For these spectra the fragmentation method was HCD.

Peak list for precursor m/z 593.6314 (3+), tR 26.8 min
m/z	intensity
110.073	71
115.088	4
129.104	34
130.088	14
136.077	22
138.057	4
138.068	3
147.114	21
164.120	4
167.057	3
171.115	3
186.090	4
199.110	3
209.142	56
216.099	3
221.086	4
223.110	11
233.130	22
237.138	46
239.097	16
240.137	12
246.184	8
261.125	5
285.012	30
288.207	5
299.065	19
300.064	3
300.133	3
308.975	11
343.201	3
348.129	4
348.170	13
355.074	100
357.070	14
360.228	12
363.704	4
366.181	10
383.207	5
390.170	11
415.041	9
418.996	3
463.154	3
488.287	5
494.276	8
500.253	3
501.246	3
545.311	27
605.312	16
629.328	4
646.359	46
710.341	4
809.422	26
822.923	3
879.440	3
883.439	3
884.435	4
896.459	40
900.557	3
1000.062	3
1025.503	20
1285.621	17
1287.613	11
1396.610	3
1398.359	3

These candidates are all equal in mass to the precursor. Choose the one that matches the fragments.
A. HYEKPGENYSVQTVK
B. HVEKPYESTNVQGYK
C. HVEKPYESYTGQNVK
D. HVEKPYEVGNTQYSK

Result: C, HVEKPYESYTGQNVK. The matched b and y ions number 2 for A, 9 for B, 15 for C and 9 for D.

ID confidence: 0.99
Explained peaks: 110.073 (imm H); 129.104 (y1-H2O); 130.088 (y1-NH3); 136.077 (imm Y); 147.114 (y1); 186.090 (GQ internal); 209.142 (a2); 233.130 (PY-CO internal); 237.138 (b2); 246.184 (y2); 261.125 (PY internal); 300.133 (GQN internal); 343.201 (y3-NH3); 348.170 (b3-H2O); 360.228 (y3); 366.181 (b3); 390.170 (PYE internal); 488.287 (y4); 494.276 (b4); 545.311 (y5); 629.328 (y6-NH3); 646.359 (y6); 710.341 (b12++); 809.422 (y7); 879.440 (y8-NH3); 883.439 (b7); 896.459 (y8); 1025.503 (y9); 1285.621 (y11)